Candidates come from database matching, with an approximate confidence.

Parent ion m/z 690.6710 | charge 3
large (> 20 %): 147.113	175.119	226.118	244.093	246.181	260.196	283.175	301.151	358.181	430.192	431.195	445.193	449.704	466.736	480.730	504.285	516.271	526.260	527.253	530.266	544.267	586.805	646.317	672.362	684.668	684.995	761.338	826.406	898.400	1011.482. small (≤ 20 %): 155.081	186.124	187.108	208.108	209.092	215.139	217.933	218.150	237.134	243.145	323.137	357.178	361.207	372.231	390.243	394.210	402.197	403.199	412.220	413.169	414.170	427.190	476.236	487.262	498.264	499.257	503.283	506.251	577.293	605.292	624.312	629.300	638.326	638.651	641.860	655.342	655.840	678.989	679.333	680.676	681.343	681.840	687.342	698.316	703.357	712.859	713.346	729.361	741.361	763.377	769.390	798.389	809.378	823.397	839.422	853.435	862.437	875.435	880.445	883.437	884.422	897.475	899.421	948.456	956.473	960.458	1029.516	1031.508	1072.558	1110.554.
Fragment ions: 175.12 is y1 +R; 646.32 is y5; 761.34 is y6 +D; 898.40 is y7 +H; 449.70 is y7^2; 1011.48 is y8 +L; 506.25 is y8^2; 1110.55 is y9 +V; 624.31 is y10^2 +H; 839.42 is y13^2 +HRH; 956.47 is y15^2 +FS; 823.40 is b7; 960.46 is b8 +H; 480.73 is b8^2; 530.27 is b9^2 +V; 586.81 is b10^2 +L; 655.34 is b11^2 +H; 712.86 is b12^2 +D; 948.46 is b16^2; 629.30 is y5-NH3; 403.20 is b7-H2O^2; 684.67 is precursor-H2O^3; 685.00 is precursor-NH3^3; 357.18 is internal-QEV; 655.84 is b11^2+i
What it could be:
1) GTFSHRHHVLHDQEVDR (0.99)
Chemical formula: C88H132N32O27; Calculated mass: 2068.9940 Da; Precursor error: -1.3 ppm; Bond coverage: 9 of 16; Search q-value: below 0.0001; Protein: 2-oxoglutarate dehydrogenase-like, mitochondrial (Ogdhl, E9Q7L0); Protein's organism: Mus musculus; Residues the ladder does not order: G1-T2, F3-S4, H5-H7, Q13-D16

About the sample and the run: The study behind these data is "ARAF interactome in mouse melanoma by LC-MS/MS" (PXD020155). Derived from Mus musculus. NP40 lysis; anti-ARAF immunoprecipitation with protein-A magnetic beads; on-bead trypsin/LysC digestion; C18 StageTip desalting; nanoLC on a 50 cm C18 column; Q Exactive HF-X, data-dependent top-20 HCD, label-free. Conditions of this sample: strain: NRAS-mutated mouse melanoma cells; material: cultured melanoma cells; medium: HAM F-12 with 10% fetal bovine serum; extract: anti-ARAF immunoprecipitation, on-bead tryptic digest. The proteins were cleaved with trypsin. Run on Q Exactive HF-X, fragmented with HCD.